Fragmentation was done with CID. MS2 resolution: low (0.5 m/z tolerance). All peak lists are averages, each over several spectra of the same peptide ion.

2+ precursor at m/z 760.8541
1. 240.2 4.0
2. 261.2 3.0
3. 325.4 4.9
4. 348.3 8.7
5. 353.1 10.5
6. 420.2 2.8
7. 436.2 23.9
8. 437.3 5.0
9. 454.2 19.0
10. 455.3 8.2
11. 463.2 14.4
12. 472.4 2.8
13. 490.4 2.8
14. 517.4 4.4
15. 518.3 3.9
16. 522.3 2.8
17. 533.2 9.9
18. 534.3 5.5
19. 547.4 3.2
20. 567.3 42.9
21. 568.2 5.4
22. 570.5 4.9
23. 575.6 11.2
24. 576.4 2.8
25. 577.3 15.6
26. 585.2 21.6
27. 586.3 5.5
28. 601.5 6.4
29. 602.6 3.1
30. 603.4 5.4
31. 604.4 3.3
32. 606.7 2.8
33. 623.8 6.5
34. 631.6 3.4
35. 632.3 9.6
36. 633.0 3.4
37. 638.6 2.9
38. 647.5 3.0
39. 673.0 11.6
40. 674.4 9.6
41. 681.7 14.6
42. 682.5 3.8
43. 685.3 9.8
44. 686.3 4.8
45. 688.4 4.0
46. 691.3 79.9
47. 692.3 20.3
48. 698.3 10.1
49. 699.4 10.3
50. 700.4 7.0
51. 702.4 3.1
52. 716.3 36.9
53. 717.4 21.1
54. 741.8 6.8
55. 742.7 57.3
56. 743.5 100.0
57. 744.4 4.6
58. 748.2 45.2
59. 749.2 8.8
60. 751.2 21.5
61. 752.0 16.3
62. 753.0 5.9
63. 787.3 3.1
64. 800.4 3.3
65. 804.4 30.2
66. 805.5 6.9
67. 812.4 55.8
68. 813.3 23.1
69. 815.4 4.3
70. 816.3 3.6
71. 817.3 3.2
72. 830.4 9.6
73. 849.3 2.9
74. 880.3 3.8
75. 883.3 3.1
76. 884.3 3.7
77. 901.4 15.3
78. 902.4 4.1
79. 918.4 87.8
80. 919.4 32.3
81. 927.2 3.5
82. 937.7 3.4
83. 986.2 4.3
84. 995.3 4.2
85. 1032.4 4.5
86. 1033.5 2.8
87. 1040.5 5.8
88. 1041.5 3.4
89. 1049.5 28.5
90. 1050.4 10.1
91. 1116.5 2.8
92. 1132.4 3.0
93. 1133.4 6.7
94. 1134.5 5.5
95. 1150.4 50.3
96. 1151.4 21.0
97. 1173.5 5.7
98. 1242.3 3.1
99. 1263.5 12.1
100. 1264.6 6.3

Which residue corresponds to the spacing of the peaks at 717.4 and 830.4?
A difference of 113.0 is observed; it matches leucine or isoleucine (L/I), residue mass 113.1.

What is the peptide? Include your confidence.
1. EQITMNINNDSNK | confident, 99%

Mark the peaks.
261.2 → y2 +NK
348.3 → y3 +S
463.2 → y4 +D
577.3 → y5 +N
691.3 → y6 +N
804.4 → y7 +I
918.4 → y8 +N
1049.5 → y9 +M
1150.4 → y10 +T
632.3 → y11(2+) +I
472.4 → b4
603.4 → b5 +M
717.4 → b6 +N
830.4 → b7 +I
1173.5 → b10 +NND
674.4 → y6-NH3
787.3 → y7-NH3
901.4 → y8-NH3
240.2 → b2-H2O
353.1 → b3-H2O
454.2 → b4-H2O
585.2 → b5-H2O
699.4 → b6-H2O
812.4 → b7-H2O
1040.5 → b9-H2O
692.3 → y6 isotope
805.5 → y7 isotope
813.3 → b7-H2O isotope
902.4 → y8-NH3 isotope
919.4 → y8 isotope
1050.4 → y9 isotope
1151.4 → y10 isotope

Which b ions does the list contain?
b4, b5, b6, b7 and b10.

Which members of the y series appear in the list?
y2, y3, y4, y5, y6, y7, y8, y9, y10 and y11.

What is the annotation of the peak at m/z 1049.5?
The peak at m/z 1049.5 is assigned to y9, which represents the last 9 residues (MNINNDSNK), charge 1+.